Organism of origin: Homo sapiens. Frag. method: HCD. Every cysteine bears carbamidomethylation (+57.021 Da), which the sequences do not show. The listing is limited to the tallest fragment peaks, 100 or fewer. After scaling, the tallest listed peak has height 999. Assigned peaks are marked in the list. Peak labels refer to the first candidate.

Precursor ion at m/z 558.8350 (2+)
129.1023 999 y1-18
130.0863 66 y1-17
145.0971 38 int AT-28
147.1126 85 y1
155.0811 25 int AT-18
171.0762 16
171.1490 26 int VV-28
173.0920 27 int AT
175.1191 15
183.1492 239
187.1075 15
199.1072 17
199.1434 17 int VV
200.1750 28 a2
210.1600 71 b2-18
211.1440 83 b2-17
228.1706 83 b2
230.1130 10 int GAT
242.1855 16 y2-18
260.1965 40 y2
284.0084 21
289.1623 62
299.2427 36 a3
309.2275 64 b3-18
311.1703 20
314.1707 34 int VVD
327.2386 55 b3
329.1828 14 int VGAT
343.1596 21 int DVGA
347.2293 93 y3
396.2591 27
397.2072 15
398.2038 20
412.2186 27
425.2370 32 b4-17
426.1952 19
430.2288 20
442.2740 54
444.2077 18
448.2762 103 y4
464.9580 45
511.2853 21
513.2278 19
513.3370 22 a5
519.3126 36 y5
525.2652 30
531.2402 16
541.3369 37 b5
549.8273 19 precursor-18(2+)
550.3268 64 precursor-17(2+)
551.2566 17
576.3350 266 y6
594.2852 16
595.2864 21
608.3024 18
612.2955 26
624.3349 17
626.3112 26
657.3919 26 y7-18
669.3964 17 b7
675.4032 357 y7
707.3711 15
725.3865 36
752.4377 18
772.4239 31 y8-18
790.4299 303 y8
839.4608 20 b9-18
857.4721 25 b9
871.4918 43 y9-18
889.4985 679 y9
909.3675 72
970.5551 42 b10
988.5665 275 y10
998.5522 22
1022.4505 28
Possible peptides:
1. KVVDVGATSLK, confident, 99%
PTMs: none
Theoretical neutral mass: 1115.6550 Da
Mass error: +0.4 ppm
Backbone bonds with an ion: 10 of 10
Precursor neutral mass: 1115.655 Da